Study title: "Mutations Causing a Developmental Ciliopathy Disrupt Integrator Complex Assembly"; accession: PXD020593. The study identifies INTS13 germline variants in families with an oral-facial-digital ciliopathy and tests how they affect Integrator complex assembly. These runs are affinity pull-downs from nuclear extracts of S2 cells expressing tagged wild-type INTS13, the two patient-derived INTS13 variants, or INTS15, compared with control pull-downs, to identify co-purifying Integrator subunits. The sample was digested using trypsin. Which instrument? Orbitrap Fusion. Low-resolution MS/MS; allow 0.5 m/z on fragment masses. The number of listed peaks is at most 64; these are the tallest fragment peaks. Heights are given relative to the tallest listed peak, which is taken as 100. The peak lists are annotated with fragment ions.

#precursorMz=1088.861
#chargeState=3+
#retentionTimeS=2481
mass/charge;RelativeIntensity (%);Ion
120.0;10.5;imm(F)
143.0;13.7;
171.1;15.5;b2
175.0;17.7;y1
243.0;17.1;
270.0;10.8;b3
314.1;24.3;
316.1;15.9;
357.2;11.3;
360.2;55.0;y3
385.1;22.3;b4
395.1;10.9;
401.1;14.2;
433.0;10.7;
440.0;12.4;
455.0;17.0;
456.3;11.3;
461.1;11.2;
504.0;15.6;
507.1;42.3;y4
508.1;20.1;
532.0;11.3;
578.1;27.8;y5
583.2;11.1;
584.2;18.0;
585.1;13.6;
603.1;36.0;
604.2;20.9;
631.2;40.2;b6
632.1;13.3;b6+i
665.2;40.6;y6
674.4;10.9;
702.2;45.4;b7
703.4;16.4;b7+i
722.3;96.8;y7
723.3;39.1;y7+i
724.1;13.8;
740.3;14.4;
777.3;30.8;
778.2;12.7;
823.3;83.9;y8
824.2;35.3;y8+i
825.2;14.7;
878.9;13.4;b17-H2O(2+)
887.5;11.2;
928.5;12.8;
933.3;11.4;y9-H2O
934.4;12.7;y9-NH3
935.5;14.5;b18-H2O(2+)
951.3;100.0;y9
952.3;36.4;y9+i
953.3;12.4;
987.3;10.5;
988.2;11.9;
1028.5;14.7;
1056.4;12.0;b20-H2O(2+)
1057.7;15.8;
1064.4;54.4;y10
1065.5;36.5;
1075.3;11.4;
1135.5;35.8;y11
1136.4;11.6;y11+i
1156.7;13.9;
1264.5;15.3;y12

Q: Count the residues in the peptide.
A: Its length is 31 residues.

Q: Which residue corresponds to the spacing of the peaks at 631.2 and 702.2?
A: Spacing 71.0 -> alanine (A), residue mass 71.0.

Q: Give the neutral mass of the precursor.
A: That works out to 3263.561 Da: (m/z − 1.00728) × 3.

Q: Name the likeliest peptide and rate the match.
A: AVVDMDAPQTQEGVMDSLLEALQTGSAFGQR
Match probability: 90%

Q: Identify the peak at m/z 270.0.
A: Ion b3 is the peak at m/z 270.0: the first 3 residues (AVV), charge 1+.

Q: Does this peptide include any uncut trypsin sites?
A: The peptide contains none.

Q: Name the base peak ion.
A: m/z: 951.3 | Ion: y9 | Description: the last 9 residues (QTGSAFGQR), charge 1+